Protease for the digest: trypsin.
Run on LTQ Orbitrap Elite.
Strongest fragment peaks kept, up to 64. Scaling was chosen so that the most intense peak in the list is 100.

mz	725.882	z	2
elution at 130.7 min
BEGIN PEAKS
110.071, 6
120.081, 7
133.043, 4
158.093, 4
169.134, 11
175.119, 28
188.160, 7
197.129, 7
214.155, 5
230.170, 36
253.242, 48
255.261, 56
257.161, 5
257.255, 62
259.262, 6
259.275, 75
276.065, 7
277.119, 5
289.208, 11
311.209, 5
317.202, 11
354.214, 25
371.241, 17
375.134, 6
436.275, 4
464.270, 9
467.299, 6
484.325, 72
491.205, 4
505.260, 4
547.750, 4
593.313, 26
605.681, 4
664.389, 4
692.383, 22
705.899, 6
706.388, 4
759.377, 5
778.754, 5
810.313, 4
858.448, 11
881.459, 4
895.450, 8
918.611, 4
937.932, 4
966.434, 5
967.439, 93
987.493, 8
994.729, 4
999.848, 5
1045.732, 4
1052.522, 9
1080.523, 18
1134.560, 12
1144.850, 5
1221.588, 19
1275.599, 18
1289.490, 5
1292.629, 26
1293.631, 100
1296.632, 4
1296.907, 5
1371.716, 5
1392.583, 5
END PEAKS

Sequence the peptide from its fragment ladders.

At charge 2+, a precursor m/z of 725.882 gives a neutral mass of 1449.749 Da.

y ions read from the C-terminal end; the starting point is water plus a proton (19.018):
y1 175.119: +156.101 = R
y3 371.241: +196.122 = a gap, perhaps P + V
y4 484.325: +113.084 = L/I
y6 759.377: +275.052 = a gap, perhaps C(+57.02) + D
y7 858.448: +99.071 = V
y8 987.493: +129.045 = E
y9 1134.560: +147.067 = F
Delta (MH+ - last y): 316.20 = S with the terminal +229.16

b-ion series, N-terminus onward, starting at 1.007 (a proton):
b1 317.202: +316.195 = S with the terminal +229.16
b2 464.270: +147.068 = F
b3 593.313: +129.043 = E
b4 692.383: +99.070 = V
b6 967.439: +275.056 = a gap, perhaps C(+57.02) + D
b7 1080.523: +113.084 = L/I
Whole peptide (MH+, less water) minus the last b ion: 352.22 = a gap that this step does not resolve

The steps fix [+229.1629]-SFEV[275.056]L[196.122]R, where a mass stands for residues that they leave open. L stands for leucine or isoleucine, which have the same mass.

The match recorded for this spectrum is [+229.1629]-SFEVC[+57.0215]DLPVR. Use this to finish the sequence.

275.056 Da is C[+57.0215]D, whose residues add up to 275.058.
196.122 Da is PV, whose residues add up to 196.121.
Calculated mass 1449.749 Da; observed 1449.749 Da.

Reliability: 0.99
Interpreted peaks:
mz,ion
967.44,b6
484.33,y4
230.17,whole tag
175.12,y1
593.31,b3
354.21,y3-NH3
692.38,b4
1080.52,b7
371.24,y3
1134.56,y9
858.45,y7
317.20,b1
289.21,a1
464.27,b2
1052.52,a7
987.49,y8
120.08,F immonium
467.30,y4-NH3
375.13,internal VC[+57.0215]D
257.16,y2-NH3
759.38,y6
158.09,y1-NH3
664.39,a4
436.28,a2
133.04,C(cam) immonium